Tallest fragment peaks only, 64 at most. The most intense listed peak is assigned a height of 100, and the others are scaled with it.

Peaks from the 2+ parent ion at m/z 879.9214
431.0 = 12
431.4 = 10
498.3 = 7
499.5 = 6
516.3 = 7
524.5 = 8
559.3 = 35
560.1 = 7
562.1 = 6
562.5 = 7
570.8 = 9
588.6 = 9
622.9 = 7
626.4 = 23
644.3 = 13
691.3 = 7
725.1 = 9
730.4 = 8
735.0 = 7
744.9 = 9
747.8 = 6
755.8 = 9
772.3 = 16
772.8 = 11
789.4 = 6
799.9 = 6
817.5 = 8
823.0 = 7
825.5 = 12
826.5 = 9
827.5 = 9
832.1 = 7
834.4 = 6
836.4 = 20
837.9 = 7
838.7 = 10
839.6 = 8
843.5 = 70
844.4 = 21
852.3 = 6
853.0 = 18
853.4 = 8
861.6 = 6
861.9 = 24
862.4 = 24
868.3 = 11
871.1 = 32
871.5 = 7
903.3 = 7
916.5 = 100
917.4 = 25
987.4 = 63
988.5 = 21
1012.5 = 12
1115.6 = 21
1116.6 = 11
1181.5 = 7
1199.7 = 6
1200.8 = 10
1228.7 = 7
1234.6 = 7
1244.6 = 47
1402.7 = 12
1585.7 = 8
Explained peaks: y3 at 431.4, y4 at 562.5, b6-H2O at 626.4, b6 at 644.3, y5 at 691.3, b7 at 772.3, b8-H2O at 825.5, b8 at 843.5, b8 iso1 at 844.4, prec-H2O^2+ at 871.1, y7 at 916.5, y7 iso1 at 917.4, y8 at 987.4, y8 iso1 at 988.5, y9 at 1115.6, y9 iso1 at 1116.6, y10 at 1228.7, y12 at 1402.7
Candidates, best first:
* DLQSSLQAPQEMQQR | 99%
Mods: none
Chemical formula: C71H119N23O27S
Calculated mass: 1757.8366 Da
Matched intensity: 49%
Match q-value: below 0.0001
From protein: Inositol 1,4,5-trisphosphate receptor (AB1Y20_010572, A0AB34IS99)
Location: 2708-2722
Taxon: Prymnesium parvum
Observed mass: 1757.828 Da

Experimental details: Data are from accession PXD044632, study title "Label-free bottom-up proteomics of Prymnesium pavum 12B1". Taxon: Prymnesium parvum. Sample details: strain: 12B1; material: lyophilized cell pellet; extract: tryptic peptides (urea/SDS lysate). Protease: trypsin. How were the spectra acquired? On Orbitrap Fusion, using CID. Low-resolution MS/MS; allow 0.5 m/z on fragment masses.